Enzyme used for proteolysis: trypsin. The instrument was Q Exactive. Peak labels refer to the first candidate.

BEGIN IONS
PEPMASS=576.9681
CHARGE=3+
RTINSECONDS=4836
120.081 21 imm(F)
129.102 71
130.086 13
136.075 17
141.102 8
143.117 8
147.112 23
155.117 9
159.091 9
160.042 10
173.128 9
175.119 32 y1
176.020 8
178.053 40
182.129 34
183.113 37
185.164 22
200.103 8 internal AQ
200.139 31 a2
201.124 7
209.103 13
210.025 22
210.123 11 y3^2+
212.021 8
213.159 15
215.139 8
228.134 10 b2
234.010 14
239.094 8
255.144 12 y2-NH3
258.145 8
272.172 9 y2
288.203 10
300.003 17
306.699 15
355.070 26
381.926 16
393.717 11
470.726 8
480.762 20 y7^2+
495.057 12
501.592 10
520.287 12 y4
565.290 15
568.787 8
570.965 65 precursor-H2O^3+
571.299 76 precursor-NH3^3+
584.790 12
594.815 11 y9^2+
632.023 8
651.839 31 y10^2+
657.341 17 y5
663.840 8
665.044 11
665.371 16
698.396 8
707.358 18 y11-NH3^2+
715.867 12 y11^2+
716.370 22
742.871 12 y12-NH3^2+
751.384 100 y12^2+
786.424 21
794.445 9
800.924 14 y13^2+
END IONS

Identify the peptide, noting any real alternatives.
QVAQNLDRFHTFPR, 0.99

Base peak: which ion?
m/z 751.384 is due to y12^2+, that is, the last 12 residues (AQNLDRFHTFPR), charge 2+.